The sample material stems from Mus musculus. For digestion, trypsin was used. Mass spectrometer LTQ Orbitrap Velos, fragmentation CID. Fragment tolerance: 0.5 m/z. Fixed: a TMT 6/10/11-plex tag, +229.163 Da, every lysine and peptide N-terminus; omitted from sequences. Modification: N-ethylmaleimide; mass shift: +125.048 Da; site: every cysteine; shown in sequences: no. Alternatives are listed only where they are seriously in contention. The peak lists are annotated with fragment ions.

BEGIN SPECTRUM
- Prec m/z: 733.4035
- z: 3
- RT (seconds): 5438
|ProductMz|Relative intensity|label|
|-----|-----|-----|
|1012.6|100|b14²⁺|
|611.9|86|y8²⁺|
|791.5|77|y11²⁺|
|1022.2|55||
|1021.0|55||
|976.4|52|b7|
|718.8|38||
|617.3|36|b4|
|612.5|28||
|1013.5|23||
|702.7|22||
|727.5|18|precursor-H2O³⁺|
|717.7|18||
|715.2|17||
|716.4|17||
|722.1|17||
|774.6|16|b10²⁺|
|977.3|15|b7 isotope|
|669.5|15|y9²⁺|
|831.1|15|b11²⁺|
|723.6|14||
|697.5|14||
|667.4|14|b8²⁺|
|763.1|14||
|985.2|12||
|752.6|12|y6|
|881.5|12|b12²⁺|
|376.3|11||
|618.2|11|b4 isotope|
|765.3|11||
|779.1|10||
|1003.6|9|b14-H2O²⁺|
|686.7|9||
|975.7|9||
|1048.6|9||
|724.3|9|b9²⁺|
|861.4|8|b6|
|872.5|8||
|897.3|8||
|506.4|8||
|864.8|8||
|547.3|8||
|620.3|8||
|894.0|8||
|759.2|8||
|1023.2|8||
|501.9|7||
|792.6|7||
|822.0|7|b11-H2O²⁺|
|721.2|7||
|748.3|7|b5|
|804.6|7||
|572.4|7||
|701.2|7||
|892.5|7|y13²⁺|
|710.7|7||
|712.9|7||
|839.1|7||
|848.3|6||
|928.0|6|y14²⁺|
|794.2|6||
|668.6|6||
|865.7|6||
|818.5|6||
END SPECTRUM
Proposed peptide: NASDMIDKLTLTFN(+0.98)R
Reliability: 95%
Close rivals: none
Modified residues: deamidation on N14; Theoretical neutral mass: 2197.1818 Da; Explained intensity: 48%; Bonds covered: 12 of 14; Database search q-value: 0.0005; Organism: Mus musculus; Observed mass: 2197.189 Da